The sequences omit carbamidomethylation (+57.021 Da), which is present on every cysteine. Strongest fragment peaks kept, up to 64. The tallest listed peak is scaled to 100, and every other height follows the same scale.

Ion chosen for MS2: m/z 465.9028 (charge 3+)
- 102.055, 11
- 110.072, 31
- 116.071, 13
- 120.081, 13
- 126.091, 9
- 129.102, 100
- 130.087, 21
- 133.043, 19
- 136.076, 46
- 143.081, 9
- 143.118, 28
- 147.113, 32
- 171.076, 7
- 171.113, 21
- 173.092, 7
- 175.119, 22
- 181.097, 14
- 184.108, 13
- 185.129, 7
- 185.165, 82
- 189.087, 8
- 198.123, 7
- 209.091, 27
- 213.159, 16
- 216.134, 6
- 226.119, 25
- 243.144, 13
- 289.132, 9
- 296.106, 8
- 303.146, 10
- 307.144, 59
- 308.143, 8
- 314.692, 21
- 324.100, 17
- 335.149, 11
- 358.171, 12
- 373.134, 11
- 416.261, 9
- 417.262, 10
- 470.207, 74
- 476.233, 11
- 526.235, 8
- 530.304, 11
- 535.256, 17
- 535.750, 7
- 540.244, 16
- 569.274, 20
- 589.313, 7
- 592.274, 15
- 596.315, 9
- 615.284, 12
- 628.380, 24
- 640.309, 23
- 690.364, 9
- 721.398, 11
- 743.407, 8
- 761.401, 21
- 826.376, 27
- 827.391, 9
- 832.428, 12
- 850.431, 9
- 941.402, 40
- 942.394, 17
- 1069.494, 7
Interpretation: LVNKDGEAVYCK
Est. probability: 99%
PTMs: only the fixed ones
Precursor mass error: +0.1 ppm
Matched intensity: 53%
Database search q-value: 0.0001
Neutral mass: 1394.687 Da
Order not fixed by the main ion series: L1-V2, G6-E7
Annotated peaks: 102.055 immonium E, 129.102 y1-18, 130.087 y1-17, 133.043 immonium C(cam), 136.076 immonium Y, 147.113 y1, 185.165 a2, 213.159 b2, 289.132 y2-18, 307.144 y2, 358.171 internal NKD, 373.134 internal DGEA, 470.207 y3, 535.256 y9^2, 569.274 y4, 592.274 y10^2, 640.309 y5, 826.376 y7, 941.402 y8, 1069.494 y9

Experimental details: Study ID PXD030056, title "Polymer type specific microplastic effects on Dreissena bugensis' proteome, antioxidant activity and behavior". Species sampled: Dreissena rostriformis bugensis. Conditions of this sample: material: digestive gland. The protein sample was treated with trypsin for digestion. These spectra were measured on Q Exactive HF-X.